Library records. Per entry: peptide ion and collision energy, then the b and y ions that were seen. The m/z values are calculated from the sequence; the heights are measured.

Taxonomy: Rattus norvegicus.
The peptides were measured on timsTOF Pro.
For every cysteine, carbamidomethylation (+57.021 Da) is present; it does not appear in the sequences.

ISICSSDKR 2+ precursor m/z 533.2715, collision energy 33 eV
303.214 398 y2
418.241 215 y3
474.238 211 b4
505.273 261 y4
592.305 398 y5
752.336 999 y6
763.329 211 b7
865.420 383 y7
952.452 279 y8

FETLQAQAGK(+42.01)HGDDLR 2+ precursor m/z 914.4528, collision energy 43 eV
277.118 431 b2
288.203 443 y2
378.166 414 b3
403.230 471 y3
491.250 352 b4
518.257 340 y4
575.278 210 y5
619.309 431 b5
690.346 227 b6
712.337 999 y6
818.404 346 b7
882.443 284 y7
889.441 187 b8
939.464 517 y8
946.463 346 b9
1010.501 221 y9
1116.568 142 b10
1138.560 318 y10
1209.597 363 y11
1337.656 148 y12
1540.703 250 b14

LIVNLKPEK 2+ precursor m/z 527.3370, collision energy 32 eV
227.175 235 b2
373.208 999 y3
614.387 154 y5
728.430 411 y6
827.499 404 y7

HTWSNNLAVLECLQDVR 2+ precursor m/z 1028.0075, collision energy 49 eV
274.187 618 y2
425.193 999 b3
517.273 213 y4
626.268 258 b5
630.357 932 y5
740.311 719 b6
853.395 707 b7
919.430 225 y7
924.432 505 b8
1032.514 247 y8
1131.583 505 y9
1202.620 460 y10

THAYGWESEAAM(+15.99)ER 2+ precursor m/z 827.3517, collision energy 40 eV
310.151 868 b3
451.197 761 y3
522.234 999 y4
530.236 820 b5
593.271 583 y5
716.315 583 b6
722.314 285 y6
809.346 119 y7
845.358 452 b7
932.390 238 b8
938.388 725 y8
1124.468 809 y9
1181.489 107 y10
1344.552 345 y11
1350.542 476 b12
1415.590 797 y12

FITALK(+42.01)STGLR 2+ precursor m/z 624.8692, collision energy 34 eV
261.160 303 b2
288.203 161 y2
345.224 64 y3
362.207 228 b3
433.245 316 b4
446.272 138 y4
533.304 801 y5
546.329 168 b5
703.410 737 y6
716.434 78 b6
803.466 48 b7
816.494 485 y7
887.531 440 y8
904.514 34 b8
961.535 46 b9
988.579 999 y9
1101.663 95 y10

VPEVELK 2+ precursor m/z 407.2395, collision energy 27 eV
326.171 419 b3
389.239 423 y3
425.239 333 b4
488.308 378 y4
617.350 500 y5
714.403 999 y6

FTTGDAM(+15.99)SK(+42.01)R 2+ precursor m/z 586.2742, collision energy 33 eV
249.123 712 b2
345.224 999 y2
432.257 801 y3
522.219 485 b5
579.292 890 y4
593.257 930 b6
650.329 811 y5
765.356 791 y6
822.377 989 y7
827.324 860 b8
923.425 801 y8
1024.473 396 y9

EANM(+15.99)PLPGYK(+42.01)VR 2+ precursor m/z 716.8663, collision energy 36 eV
274.187 464 y2
315.130 382 b3
444.293 235 y3
462.165 376 b4
607.356 165 y4
664.378 488 y5
672.302 417 b6
761.430 999 y6
874.515 359 y7
971.567 540 y8
1118.603 65 y9
1232.646 123 y10

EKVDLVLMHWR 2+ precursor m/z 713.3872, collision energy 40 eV
258.145 772 b2
357.213 340 b3
361.198 530 y2
472.240 613 b4
498.257 999 y3
585.324 530 b5
629.298 583 y4
684.393 477 b6
742.382 726 y5
797.477 348 b7
841.450 620 y6
954.534 628 y7
1065.576 83 b9
1069.561 643 y8
1168.630 447 y9